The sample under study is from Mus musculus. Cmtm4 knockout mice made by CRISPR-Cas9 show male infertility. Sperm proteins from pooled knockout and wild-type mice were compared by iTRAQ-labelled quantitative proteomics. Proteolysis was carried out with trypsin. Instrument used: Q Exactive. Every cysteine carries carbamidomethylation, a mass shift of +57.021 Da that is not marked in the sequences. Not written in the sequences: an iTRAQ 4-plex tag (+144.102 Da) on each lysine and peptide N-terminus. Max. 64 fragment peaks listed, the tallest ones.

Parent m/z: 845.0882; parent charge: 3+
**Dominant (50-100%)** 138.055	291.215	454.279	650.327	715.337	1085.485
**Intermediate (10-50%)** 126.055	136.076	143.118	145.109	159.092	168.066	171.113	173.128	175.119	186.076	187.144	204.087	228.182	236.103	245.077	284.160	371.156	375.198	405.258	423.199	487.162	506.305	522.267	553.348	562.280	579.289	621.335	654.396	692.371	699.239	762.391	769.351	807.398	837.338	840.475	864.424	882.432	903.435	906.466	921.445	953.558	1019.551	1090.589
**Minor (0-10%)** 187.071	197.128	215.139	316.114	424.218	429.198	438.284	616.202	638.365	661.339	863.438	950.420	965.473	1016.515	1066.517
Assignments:
  175.119 y1
  375.198 y3
  715.337 y6
  1085.485 y10
  423.199 b2
  522.267 b3
  579.289 b4
  650.327 b5
  921.445 b8
  903.435 b8-H2O
  1016.515 b9-H2O
  316.114 int. DAE
  371.156 int. PGTD
  136.076 Y immonium
  145.109 cleaved tag
Candidate: YDVGAPSSITISLPGTDPQDAER, high, 90%
Modified residues: only the fixed ones
Elemental formula: C106[13C]3H173N28[15N]O40
Monoisotopic mass: 2532.2466 Da
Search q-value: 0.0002
Protein's organism: Mus musculus
Neutral mass: 2532.243 Da
Order not shown by the fragments: Y1-D2, P6-S8, I9-L13, P14-D17, P18-D20, A21-E22